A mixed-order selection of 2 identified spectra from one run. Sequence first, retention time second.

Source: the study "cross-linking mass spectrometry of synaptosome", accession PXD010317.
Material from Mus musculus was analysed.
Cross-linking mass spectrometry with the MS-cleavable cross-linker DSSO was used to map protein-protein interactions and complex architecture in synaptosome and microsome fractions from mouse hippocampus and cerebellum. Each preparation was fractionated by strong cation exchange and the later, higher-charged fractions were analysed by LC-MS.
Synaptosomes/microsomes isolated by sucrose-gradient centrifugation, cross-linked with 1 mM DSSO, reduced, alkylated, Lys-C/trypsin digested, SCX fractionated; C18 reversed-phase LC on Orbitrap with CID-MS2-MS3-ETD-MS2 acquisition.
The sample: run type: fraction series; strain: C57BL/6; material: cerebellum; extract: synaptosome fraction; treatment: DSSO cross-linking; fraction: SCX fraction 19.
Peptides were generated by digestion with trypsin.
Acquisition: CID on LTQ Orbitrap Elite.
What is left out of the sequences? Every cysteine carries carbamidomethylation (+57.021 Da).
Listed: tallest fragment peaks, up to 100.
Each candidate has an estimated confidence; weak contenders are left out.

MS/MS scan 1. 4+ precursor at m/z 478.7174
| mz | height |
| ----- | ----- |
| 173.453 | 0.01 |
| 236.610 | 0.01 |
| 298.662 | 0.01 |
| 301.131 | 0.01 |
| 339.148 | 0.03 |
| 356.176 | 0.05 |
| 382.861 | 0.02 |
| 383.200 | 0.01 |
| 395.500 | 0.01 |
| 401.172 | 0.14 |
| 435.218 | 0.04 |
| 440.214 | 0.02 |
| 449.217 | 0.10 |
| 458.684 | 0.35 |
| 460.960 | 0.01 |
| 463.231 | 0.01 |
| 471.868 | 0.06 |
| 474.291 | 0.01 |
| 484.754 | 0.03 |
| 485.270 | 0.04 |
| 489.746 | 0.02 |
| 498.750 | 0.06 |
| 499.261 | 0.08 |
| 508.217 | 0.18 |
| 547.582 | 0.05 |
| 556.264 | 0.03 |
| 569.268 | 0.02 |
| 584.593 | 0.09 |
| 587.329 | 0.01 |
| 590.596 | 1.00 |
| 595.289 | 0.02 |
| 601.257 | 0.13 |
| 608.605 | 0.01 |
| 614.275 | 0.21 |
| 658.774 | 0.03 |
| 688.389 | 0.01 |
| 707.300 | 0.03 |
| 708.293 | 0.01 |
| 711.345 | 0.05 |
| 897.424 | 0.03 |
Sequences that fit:
1. AAERAPDWVDAEECHR (99%)
Fragment matches: [(236.610, "y3²⁺"), (298.662, "b6²⁺"), (301.131, "y4²⁺"), (339.148, "y8³⁺"), (356.176, "b7²⁺"), (401.172, "y6²⁺"), (440.214, "b8-H2O²⁺"), (449.217, "b8²⁺"), (458.684, "y7²⁺"), (460.960, "y15⁴⁺"), (471.868, "y11³⁺"), (489.746, "b9-H2O²⁺"), (498.750, "b9²⁺"), (499.261, "b5"), (508.217, "y8²⁺"), (547.582, "y13³⁺"), (556.264, "b10²⁺"), (590.596, "y14³⁺"), (601.257, "y4"), (614.275, "y15³⁺"), (658.774, "y10²⁺"), (707.300, "y11²⁺"), (711.345, "b7"), (897.424, "b8")]
Recorded at 68.0 min

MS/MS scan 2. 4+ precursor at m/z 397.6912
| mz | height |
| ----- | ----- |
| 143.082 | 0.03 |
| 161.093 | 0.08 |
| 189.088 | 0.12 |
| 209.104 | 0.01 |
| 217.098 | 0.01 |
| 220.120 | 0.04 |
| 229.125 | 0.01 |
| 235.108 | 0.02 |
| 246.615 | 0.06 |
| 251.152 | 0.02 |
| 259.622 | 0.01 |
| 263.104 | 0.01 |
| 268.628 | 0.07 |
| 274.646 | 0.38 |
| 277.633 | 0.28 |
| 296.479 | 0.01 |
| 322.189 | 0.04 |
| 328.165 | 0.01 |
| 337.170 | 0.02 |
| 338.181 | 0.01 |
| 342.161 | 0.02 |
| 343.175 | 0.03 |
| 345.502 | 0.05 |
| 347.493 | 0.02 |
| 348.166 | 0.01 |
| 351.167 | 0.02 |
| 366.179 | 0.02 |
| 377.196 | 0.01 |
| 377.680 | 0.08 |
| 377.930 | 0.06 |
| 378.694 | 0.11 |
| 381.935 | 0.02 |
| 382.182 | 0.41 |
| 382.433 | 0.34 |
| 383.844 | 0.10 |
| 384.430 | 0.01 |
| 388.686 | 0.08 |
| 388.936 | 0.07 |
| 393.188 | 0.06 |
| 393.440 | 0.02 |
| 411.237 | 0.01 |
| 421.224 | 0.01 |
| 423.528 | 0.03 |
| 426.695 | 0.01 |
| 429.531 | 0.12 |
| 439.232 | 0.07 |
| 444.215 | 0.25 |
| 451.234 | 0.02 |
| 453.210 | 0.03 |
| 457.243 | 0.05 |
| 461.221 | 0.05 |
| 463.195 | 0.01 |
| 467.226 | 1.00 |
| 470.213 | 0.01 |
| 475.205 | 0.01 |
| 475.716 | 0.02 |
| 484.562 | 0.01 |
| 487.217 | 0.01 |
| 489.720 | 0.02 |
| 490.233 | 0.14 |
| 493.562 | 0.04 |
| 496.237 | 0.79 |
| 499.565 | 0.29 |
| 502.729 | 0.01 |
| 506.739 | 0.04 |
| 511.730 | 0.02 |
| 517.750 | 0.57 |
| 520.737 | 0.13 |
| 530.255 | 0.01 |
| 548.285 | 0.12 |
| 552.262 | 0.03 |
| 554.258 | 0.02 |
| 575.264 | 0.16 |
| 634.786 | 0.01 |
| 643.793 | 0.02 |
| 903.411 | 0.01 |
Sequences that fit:
1. TSIHN(+0.98)FMAHPEFR (99%)
Fragment matches: [(161.093, "a2"), (189.088, "b2"), (209.104, "int. AH"), (220.120, "b4²⁺"), (235.108, "int. N(+0.98)F-CO"), (251.152, "int. IH"), (263.104, "int. N(+0.98)F"), (268.628, "b5-H2O²⁺"), (274.646, "y4²⁺"), (277.633, "b5²⁺"), (296.479, "y7³⁺"), (322.189, "y2"), (342.161, "b6-H2O²⁺"), (343.175, "y5²⁺"), (345.502, "y8³⁺"), (347.493, "b9³⁺"), (351.167, "b6²⁺"), (366.179, "int. IHN(+0.98)"), (378.694, "y6²⁺"), (383.844, "y9³⁺"), (393.188, "p-H2O⁴⁺"), (393.440, "p-H2O⁴⁺ 13C"), (411.237, "a4"), (421.224, "b4-H2O"), (429.531, "y10³⁺"), (439.232, "b4"), (444.215, "y7²⁺"), (451.234, "y3"), (453.210, "int. SIHN(+0.98)"), (467.226, "y11³⁺"), (487.217, "int. FMAH"), (496.237, "y12³⁺"), (511.730, "b9-H2O²⁺"), (517.750, "y8²⁺"), (520.737, "b9²⁺"), (548.285, "y4"), (554.258, "b5"), (575.264, "y9²⁺"), (634.786, "y10-H2O²⁺"), (643.793, "y10²⁺"), (903.411, "b8")]
Recorded at 99.3 min